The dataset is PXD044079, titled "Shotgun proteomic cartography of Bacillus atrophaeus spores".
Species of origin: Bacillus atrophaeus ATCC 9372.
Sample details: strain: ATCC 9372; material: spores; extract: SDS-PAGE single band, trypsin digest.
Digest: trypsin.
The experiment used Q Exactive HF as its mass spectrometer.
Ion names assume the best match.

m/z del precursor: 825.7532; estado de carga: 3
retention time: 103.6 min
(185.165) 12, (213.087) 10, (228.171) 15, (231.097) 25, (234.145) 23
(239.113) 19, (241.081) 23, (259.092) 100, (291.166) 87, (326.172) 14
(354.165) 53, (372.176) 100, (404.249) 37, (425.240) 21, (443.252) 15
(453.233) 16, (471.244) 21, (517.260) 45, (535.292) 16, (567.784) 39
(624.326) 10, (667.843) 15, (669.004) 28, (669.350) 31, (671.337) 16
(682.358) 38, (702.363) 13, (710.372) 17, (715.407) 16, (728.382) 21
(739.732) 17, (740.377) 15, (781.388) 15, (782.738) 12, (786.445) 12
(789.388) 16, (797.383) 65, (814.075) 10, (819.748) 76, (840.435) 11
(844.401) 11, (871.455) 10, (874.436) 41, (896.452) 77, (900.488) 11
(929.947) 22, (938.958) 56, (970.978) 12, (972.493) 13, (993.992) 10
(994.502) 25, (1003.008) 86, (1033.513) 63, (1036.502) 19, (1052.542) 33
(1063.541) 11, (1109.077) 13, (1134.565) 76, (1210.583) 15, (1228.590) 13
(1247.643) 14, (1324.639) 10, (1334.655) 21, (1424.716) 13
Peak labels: y2 +SK (234.145), y3 +G (291.166), y4 +I (404.249), y5 +M (535.292), y6 +F (682.358), y7 +D (797.383), y8 +V (896.452), y9 +H (1033.513), y9^2 (517.260), y10 +T (1134.565), y10^2 (567.784), y11 +I (1247.643), y11^2 (624.326), y12^2 +S (667.843), y14^2 +NE (789.388), y16^2 +GL (874.436), y17^2 +E (938.958), y18^2 +K (1003.008), y19^2 +V (1052.542), y20^2 +L (1109.077), y21^3 +E (782.738), b2 +EE (259.092), b3 +L (372.176), b4 +V (471.244), b6 +KE (728.382), b11 (1228.590), b17^2 (970.978), b18^2 +M (1036.502), y17-H2O^2 (929.947), y18-H2O^2 (993.992), b2-H2O (241.081), b3-H2O (354.165), b4-H2O (453.233), b6-H2O (710.372), b11-H2O (1210.583), b13-H2O (1424.716), b14-H2O^2 (781.388), a2 (231.097), a4 (443.252), parent-H2O^3 (819.748), internal VK (228.171), internal TH (239.113)
Putative peptide: EELVKEGLNESITHVDFMIGSK - 99%
PTMs: none
Elemental formula: C108H175N27O37S
Matched intensity: 81%
Backbone bonds with an ion: 18 of 21
Protein: Aminopeptidase (BATR1942_04990, A0ABM5LW09)
Precursor neutral mass: 2474.238 Da
Order not shown by the fragments: G7-L8, N9-E10, S21-K22